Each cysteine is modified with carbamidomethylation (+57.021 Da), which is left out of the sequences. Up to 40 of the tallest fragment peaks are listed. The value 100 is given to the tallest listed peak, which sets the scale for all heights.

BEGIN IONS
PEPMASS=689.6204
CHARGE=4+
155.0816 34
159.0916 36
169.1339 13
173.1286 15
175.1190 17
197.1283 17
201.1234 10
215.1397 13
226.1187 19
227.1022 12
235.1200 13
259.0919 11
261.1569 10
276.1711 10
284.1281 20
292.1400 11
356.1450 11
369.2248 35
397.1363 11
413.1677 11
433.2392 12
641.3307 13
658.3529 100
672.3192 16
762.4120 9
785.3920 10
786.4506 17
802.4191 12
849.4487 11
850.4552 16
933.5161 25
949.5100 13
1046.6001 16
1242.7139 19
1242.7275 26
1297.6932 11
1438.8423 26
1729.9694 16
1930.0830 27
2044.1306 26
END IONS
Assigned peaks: 261.1569 -> y2 +NK, 433.2392 -> y4 +TA, 658.3529 -> y6 +PQ, 786.4506 -> y7 +K, 933.5161 -> y8 +F, 1046.6001 -> y9 +I, 1242.7139 -> y11 +PV, 1438.8423 -> y13 +PV, 1729.9694 -> y16 +GPH, 1930.0830 -> y18 +SL, 2044.1306 -> y19 +N, 155.0816 -> b2 +GP, 284.1281 -> b3 +E, 413.1677 -> b4 +E, 641.3307 -> y6-17, 169.1339 -> int PV-28, 173.1286 -> int SL-28, 197.1283 -> int PV, 201.1234 -> int SL, 226.1187 -> int PQ, 227.1022 -> int PE, 235.1200 -> int PH, 259.0919 -> int EE, 276.1711 -> int FK, 292.1400 -> int GPH, 356.1450 -> int PEE, 159.0916 -> imm(W)
Rank 1: GPEELWNSLGPHPVPVIFKPQTANK
Confidence: very strong
Could also be: none close
PTMs: none
Theoretical neutral mass: 2754.4493 Da
Precursor error: +1.1 ppm
Backbone bonds with an ion: 14 of 24
Observed mass: 2754.452 Da

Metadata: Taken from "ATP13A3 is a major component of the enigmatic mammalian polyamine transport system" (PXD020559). The biological source of the sample is Cricetulus griseus. Conditions of this sample: strain: CHO cells; material: cells; extract: membrane fraction. For digestion, trypsin was used. Run on Q Exactive HF. These are deconvoluted peaks, so an ion of higher charge, the precursor included, can appear at its 1+ m/z.